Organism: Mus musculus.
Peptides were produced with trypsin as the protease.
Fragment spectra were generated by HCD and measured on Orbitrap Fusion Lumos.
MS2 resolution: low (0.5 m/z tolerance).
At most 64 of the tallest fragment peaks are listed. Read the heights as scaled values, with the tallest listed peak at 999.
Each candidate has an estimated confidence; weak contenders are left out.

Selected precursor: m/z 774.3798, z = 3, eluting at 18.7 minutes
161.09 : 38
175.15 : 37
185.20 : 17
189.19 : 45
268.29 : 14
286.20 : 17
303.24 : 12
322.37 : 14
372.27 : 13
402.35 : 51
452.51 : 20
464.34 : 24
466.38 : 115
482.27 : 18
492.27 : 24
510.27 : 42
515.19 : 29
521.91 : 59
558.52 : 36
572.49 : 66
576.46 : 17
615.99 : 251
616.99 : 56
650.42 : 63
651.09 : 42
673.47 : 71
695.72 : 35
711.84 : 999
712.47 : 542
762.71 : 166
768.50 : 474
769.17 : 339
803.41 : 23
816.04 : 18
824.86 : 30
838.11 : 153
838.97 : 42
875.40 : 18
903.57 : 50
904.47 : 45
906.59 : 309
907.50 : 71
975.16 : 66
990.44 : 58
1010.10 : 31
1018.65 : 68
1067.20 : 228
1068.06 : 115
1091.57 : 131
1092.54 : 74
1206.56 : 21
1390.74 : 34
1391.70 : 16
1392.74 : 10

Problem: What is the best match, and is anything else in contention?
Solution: {"TSPSHHRQPSDTSETTGLVQR": "near certain"}

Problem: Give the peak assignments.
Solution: y1 175.15, y2 303.24, y3 402.35, y5 572.49, y6 673.47, y8 903.57, y8^2 452.51, y9 990.44, y10 1091.57, y11 1206.56, y13 1390.74, y15^2 838.11, y16^2 906.59, y17^2 975.16, y18^2 1018.65, y19^2 1067.20, y19^3 711.84, b2 189.19, b5 510.27, b7 803.41, b8^2 466.38, b10^2 558.52, b11^2 615.99, b15^2 824.86, b5-18 492.27, a2 161.09, prec-18^3 768.50, y10 M+1 1092.54, y13 M+1 1391.70

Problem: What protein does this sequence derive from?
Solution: Rho guanine nucleotide exchange factor 11 (Arhgef11, Q68FM7), residues 26 to 46.

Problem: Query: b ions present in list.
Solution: b2, b5, b7, b8, b10, b11 and b15.